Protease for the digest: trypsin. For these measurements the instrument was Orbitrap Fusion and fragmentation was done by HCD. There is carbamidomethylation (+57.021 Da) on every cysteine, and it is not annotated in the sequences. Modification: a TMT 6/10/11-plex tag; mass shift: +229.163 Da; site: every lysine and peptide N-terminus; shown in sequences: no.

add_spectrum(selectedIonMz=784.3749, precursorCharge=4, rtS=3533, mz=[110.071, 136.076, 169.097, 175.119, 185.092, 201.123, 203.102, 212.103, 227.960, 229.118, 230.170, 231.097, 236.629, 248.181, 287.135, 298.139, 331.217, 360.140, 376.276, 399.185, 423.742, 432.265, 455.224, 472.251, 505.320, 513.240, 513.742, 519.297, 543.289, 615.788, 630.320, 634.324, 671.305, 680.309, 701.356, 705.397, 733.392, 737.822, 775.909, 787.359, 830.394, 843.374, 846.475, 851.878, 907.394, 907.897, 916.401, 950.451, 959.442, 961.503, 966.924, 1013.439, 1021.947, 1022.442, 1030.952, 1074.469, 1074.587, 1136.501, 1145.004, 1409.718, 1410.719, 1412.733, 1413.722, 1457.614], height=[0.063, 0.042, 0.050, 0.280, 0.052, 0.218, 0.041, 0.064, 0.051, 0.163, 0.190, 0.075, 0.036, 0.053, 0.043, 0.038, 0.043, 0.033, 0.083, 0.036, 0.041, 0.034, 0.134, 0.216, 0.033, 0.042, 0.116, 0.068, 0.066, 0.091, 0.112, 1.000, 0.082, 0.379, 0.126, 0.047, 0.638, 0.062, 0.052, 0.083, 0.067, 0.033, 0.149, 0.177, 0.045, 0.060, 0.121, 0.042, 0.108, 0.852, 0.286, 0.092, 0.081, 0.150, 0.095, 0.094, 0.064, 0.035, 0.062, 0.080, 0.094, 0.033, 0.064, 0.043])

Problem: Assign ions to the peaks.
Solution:
y1+: 175.119
y4+: 472.251
y4++: 236.629
y5+: 543.289
y6+: 630.320
y7+: 701.356
y8+: 830.394
y9+: 959.442
y10+: 1074.469
y11++: 615.788
y12++: 680.309
y13++: 737.822
y14++: 787.359
y15++: 851.878
y16++: 916.401
y17++: 966.924
y18++: 1030.952
y20++: 1145.004
b1+: 331.217
b2+: 432.265
b3+: 519.297
b4+: 634.324
b5+: 733.392
b6+: 846.475
b7+: 961.503
b8+: 1074.587
y2-NH3+: 287.135
y4-NH3+: 455.224
y12-H2O++: 671.305
y13-NH3+: 1457.614
y16-H2O++: 907.394
y18-H2O++: 1021.947
y18-NH3++: 1022.442
y20-NH3++: 1136.501
a5+: 705.397
int AP: 169.097
int LD-CO: 201.123
int TE-CO: 203.102
int LD: 229.118
int TE: 231.097
int PAE: 298.139
int TEE: 360.140
intact tag: 230.170
y16-H2O++ isotope: 907.897

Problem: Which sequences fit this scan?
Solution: TTSDVLDIQTEEVDERDEEASAPAER
Probability: 99%
Other contenders: n/a

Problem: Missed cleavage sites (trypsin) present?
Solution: 1, on the C-terminal side of R16.

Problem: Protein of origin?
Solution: Acinus, isoform A (Acn, Q9VJ12), residues 208 to 233.

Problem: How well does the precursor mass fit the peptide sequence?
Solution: The m/z calculates to 784.3757, so the error is -1.0 ppm.

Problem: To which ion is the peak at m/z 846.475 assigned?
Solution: The peak at m/z 846.475 comes from b6+, that is, the first 6 residues (TTSDVL), charge 1+.